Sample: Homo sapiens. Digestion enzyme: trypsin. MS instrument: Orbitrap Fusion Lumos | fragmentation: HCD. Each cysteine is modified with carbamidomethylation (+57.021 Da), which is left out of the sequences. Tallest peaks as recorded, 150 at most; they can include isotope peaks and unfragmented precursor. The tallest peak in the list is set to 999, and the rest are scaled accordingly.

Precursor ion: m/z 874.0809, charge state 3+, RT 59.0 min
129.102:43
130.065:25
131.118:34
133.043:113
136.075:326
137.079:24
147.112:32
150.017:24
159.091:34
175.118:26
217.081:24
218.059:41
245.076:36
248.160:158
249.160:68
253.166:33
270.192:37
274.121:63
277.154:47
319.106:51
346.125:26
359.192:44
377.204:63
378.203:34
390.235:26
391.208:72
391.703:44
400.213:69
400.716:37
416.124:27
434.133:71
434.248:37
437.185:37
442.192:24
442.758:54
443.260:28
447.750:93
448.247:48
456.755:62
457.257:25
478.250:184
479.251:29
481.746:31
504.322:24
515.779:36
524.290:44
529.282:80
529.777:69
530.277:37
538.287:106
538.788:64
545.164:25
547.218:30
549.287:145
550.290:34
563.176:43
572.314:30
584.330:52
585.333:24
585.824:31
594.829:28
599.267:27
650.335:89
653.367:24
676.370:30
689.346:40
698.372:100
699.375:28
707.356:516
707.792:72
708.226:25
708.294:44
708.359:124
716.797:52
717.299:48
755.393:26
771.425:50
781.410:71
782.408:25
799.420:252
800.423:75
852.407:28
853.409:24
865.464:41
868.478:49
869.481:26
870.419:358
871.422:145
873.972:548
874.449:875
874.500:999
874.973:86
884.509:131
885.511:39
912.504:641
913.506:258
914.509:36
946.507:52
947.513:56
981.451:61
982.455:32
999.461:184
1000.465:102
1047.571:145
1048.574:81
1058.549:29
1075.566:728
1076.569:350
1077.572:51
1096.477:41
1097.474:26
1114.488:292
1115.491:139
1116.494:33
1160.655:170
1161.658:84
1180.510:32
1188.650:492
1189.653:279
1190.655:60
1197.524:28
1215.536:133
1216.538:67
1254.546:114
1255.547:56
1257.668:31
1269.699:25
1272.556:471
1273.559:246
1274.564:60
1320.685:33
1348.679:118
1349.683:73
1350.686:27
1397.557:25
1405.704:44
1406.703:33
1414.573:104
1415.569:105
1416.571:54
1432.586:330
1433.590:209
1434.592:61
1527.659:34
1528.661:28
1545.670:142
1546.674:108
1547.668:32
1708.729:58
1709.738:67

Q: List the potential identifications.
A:
1. LRQWNTLYLCGTDEYGTATETK (99%)

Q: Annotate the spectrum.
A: y1-H2O = 129.102, imm. C(cam) = 133.043, imm. Y = 136.075, imm. Y+i = 137.079, y1 = 147.112, imm. W = 159.091, internal-TD = 217.081, internal-CG = 218.059, internal-DE = 245.076, y2 = 248.160, internal-LY-CO = 249.160, b2-NH3 = 253.166, b2 = 270.192, internal-LC = 274.121, internal-LY = 277.154, internal-CGT = 319.106, internal-TDE = 346.125, y3-H2O = 359.192, y3 = 377.204, internal-TLY = 378.203, internal-LYL = 390.235, b6-H2O(2+) = 391.208, b6-NH3(2+) = 391.703, b6(2+) = 400.213, b6(2+)+i = 400.716, internal-CGTD = 434.133, internal-YLC = 437.185, b7-H2O(2+) = 447.750, b7(2+) = 456.755, b7(2+)+i = 457.257, y4 = 478.250, y4+i = 479.251, b8-H2O(2+) = 529.282, b8-NH3(2+) = 529.777, b8-NH3(2+)+i = 530.277, b8(2+) = 538.287, b8(2+)+i = 538.788, y5 = 549.287, y5+i = 550.290, b4 = 584.330, b4+i = 585.333, b9-H2O(2+) = 585.824, b9(2+) = 594.829, y11-H2O(2+) = 599.267, y6 = 650.335, y7-H2O = 689.346, b5 = 698.372, b5+i = 699.375, y7 = 707.356, y13-H2O(2+) = 707.792, y13-H2O(2+)+i = 708.294, y13(2+) = 716.797, y13(2+)+i = 717.299, a6 = 771.425, b6-H2O = 781.410, b6-H2O+i = 782.408, b6 = 799.420, b6+i = 800.423, y8-H2O = 852.407, y8-H2O+i = 853.409, y8 = 870.419, y8+i = 871.422, a7 = 884.509, a7+i = 885.511, b7 = 912.504, b7+i = 913.506, b7+2i = 914.509, y9-H2O = 981.451, y9-H2O+i = 982.455, y9 = 999.461, y9+i = 1000.465, a8 = 1047.571, a8+i = 1048.574, b8-NH3 = 1058.549, b8 = 1075.566, b8+i = 1076.569, b8+2i = 1077.572, y10-H2O = 1096.477, y10-H2O+i = 1097.474, y10 = 1114.488, y10+i = 1115.491, y10+2i = 1116.494, a9 = 1160.655, a9+i = 1161.658, b9 = 1188.650, b9+i = 1189.653, b9+2i = 1190.655, y11-H2O = 1197.524, y11 = 1215.536, y11+i = 1216.538, y12-H2O = 1254.546, y12-H2O+i = 1255.547, y12 = 1272.556, y12+i = 1273.559, y12+2i = 1274.564, a10 = 1320.685, b10 = 1348.679, b10+i = 1349.683, b10+2i = 1350.686, b11 = 1405.704, b11+i = 1406.703, y13-H2O = 1414.573, y13-NH3 = 1415.569, y13-NH3+i = 1416.571, y13 = 1432.586, y13+i = 1433.590, y13+2i = 1434.592, y14-H2O = 1527.659, y14-H2O+i = 1528.661, y14 = 1545.670, y14+i = 1546.674, y14+2i = 1547.668, y15 = 1708.729, y15+i = 1709.738